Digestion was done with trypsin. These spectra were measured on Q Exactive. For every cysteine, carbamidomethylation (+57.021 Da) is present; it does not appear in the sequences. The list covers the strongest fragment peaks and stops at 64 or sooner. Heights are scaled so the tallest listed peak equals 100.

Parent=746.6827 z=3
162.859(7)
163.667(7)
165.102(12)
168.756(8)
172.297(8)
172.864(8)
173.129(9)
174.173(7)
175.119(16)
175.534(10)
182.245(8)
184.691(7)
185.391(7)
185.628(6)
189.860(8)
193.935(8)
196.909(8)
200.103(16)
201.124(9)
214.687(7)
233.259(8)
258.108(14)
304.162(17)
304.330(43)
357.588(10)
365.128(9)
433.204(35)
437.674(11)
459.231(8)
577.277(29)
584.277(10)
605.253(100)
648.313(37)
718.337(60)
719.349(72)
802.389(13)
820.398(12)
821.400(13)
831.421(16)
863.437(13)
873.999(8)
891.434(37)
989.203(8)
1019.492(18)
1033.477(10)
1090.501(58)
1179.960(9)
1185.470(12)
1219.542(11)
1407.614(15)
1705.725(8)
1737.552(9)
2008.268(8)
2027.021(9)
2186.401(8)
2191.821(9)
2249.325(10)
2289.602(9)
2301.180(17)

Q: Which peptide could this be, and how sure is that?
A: RTSTMAATAQEGSDLLGDEER
Confidence: 99%

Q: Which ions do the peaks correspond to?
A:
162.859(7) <n/a>
163.667(7) <n/a>
165.102(12) <n/a>
168.756(8) <n/a>
172.297(8) <n/a>
172.864(8) <n/a>
173.129(9) <n/a>
174.173(7) <n/a>
175.119(16) <y1>
175.534(10) <n/a>
182.245(8) <n/a>
184.691(7) <n/a>
185.391(7) <n/a>
185.628(6) <n/a>
189.860(8) <n/a>
193.935(8) <n/a>
196.909(8) <n/a>
200.103(16) <internal AQ>
201.124(9) <n/a>
214.687(7) <n/a>
233.259(8) <n/a>
258.108(14) <internal QE>
304.162(17) <y2>
304.330(43) <n/a>
357.588(10) <n/a>
365.128(9) <n/a>
433.204(35) <y3>
437.674(11) <n/a>
459.231(8) <n/a>
577.277(29) <b5>
584.277(10) <n/a>
605.253(100) <y5>
648.313(37) <b6>
718.337(60) <y6>
719.349(72) <b7>
802.389(13) <b8-H2O>
820.398(12) <b8>
821.400(13) <n/a>
831.421(16) <y7>
863.437(13) <a9>
873.999(8) <n/a>
891.434(37) <b9>
989.203(8) <n/a>
1019.492(18) <b10>
1033.477(10) <y9>
1090.501(58) <y10>
1179.960(9) <n/a>
1185.470(12) <n/a>
1219.542(11) <y11>
1407.614(15) <b14>
1705.725(8) <n/a>
1737.552(9) <n/a>
2008.268(8) <n/a>
2027.021(9) <n/a>
2186.401(8) <n/a>
2191.821(9) <n/a>
2249.325(10) <n/a>
2289.602(9) <n/a>
2301.180(17) <n/a>

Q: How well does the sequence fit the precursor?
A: Calc. m/z 746.6816, error +1.5 ppm.

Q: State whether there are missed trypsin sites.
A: The number of missed sites is 1: after R1.

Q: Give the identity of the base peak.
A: m/z 605.253 corresponds to y5, i.e. the last 5 residues (GDEER), charge 1+.